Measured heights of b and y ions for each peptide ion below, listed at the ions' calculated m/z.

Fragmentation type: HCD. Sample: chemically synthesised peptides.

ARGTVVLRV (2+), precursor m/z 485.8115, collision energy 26
(118.086;167) y1
(228.146;173) b2
(274.187;116) y2
(387.271;83) y3
(427.272;499) b8 2+
(485.283;1000) b5
(584.352;185) b6
(697.436;231) b7
(743.477;510) y7

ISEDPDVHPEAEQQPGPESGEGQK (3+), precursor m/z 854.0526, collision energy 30
(147.113;22) y1
(201.123;171) b2
(275.171;10) y2
(330.166;15) b3
(332.193;88) y3
(416.196;120) y8 2+
(444.707;30) y9 2+
(445.193;145) b4
(461.235;14) y4
(493.233;522) y10 2+
(518.257;70) y5
(605.289;114) y6
(657.273;17) b6
(724.320;37) b13 2+
(734.332;32) y7
(756.341;20) b7
(788.350;37) b14 2+
(831.384;198) y8
(834.379;57) y16 2+
(888.406;208) y9
(893.400;117) b8
(902.908;39) y17 2+
(952.443;55) y18 2+
(985.458;1000) y10
(1009.956;16) y19 2+
(1050.461;61) b20 2+
(1058.483;231) y20 2+
(1113.517;21) y11
(1115.996;39) y21 2+
(1119.495;46) b10
(1180.517;28) y22 2+
(1190.532;22) b11
(1207.523;33) b23 2+
(1224.033;109) y23 2+
(1319.575;51) b12
(1447.634;71) b13
(1575.692;71) b14
(1667.751;55) y16

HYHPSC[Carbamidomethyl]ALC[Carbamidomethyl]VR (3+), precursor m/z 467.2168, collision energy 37
(175.119;886) y1
(301.130;1000) b2
(311.640;192) b5 2+
(434.218;493) y3
(438.188;348) b3
(547.302;493) y4
(618.339;757) y5
(778.370;527) y6
(865.402;651) y7
(962.455;336) y8

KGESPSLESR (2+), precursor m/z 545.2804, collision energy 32
(175.119;65) y1
(186.124;76) b2
(262.151;401) y2
(315.166;101) b3
(344.685;43) y6 2+
(388.201;6) y7 2+
(391.194;40) y3
(402.198;105) b4
(499.251;8) b5
(504.278;24) y4
(591.310;60) y5
(688.362;633) y6
(699.367;24) b7
(775.394;415) y7
(828.410;149) b8
(904.437;236) y8
(915.442;11) b9
(961.458;1000) y9

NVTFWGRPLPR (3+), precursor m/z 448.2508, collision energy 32
(175.119;82) y1
(214.119;49) b2
(241.658;3) y4 2+
(272.172;17) y2
(315.166;8) b3
(319.708;5) y5 2+
(348.219;98) y6 2+
(385.256;4) y3
(441.259;171) y7 2+
(482.309;84) y4
(514.793;229) y8 2+
(565.317;1000) y9 2+
(614.851;62) y10 2+
(648.314;17) b5
(695.431;5) y6
(881.510;3) y7

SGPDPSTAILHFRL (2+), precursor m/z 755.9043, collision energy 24
(132.102;9) y1
(145.061;4) b2
(242.114;33) b3
(288.203;57) y2
(357.140;274) b4
(435.271;109) y3
(454.193;26) b5
(485.795;9) y8 2+
(529.311;7) y9 2+
(541.225;27) b6
(572.330;188) y4
(577.838;1000) y10 2+
(635.351;12) y11 2+
(642.273;34) b7
(683.878;394) y12 2+
(685.414;182) y5
(690.357;108) b13 2+
(712.388;105) y13 2+
(713.310;40) b8
(798.498;86) y6
(826.394;62) b9
(869.536;84) y7
(939.478;50) b10
(970.583;56) y8
(1057.615;50) y9
(1076.537;52) b11
(1154.668;417) y10
(1223.605;25) b12
(1269.695;36) y11

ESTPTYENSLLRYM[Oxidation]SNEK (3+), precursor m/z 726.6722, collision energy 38
(147.113;1000) y1
(217.082;294) b2
(276.155;444) y2
(390.198;373) y3
(477.230;529) y4
(685.840;272) y11 2+
(750.362;463) y12 2+
(831.893;609) y13 2+
(882.417;383) y14 2+
(930.943;128) y15 2+
(1056.514;157) y8
(1169.598;165) y9
(1370.673;102) y11